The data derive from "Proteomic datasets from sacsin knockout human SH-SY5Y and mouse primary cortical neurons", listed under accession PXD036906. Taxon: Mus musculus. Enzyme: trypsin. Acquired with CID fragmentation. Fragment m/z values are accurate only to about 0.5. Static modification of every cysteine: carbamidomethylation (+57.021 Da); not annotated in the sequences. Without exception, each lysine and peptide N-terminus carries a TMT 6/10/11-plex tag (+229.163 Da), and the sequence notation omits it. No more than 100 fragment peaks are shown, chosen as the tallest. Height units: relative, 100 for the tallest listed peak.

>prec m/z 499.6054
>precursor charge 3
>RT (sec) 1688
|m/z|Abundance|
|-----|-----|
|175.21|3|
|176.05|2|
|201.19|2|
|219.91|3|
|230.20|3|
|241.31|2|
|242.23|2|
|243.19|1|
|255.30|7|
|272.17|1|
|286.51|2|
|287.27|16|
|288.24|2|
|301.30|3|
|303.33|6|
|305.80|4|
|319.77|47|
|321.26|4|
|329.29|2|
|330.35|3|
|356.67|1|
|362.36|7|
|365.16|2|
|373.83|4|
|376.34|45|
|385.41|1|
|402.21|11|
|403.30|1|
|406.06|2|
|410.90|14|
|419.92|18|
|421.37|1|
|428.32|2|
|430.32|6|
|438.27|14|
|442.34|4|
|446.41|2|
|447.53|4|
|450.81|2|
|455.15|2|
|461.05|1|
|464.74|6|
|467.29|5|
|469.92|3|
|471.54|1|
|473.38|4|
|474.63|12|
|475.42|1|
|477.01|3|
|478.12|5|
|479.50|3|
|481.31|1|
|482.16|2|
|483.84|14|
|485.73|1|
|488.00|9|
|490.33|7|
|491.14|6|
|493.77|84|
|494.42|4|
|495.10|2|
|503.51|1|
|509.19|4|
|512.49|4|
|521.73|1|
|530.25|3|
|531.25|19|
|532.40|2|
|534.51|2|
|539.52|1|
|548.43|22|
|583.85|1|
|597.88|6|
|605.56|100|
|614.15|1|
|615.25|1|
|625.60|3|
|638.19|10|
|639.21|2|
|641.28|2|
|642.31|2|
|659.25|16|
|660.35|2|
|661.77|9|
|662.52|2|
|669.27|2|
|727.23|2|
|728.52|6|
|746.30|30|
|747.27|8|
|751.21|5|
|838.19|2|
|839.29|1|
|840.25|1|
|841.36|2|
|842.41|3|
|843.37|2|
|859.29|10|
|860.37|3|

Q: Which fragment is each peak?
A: 493.77: parent-H2O^3, 319.77: b4^2, 376.34: b5^2, 746.30: y6, 548.43: b8^2, 531.25: y4, 419.92: b6^2, 659.25: y5, 483.84: b7^2, 438.27: b2, 410.90: b6-H2O^2, 474.63: b7-H2O^2, 402.21: y3, 638.19: b4, 859.29: y7, 661.77: b10^2, 747.27: y6 iso1, 430.32: y7^2, 597.88: b9^2, 509.19: b3, 530.25: y9^2, 860.37: y7 iso1, 532.40: y4 iso1, 660.35: y5 iso1, 639.21: b4 iso1, 403.30: y3 iso1

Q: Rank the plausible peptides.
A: AHAELSQEVQR - 0.99

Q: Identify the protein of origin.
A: N-acetylglucosamine-1-phosphotransferase subunit gamma (Gnptg, Q6S5C2), residues 248 to 258 (other genes whose proteins hold it: 1).

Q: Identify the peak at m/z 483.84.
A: The peak at m/z 483.84 is b7^2: the first 7 residues (AHAELSQ), charge 2+.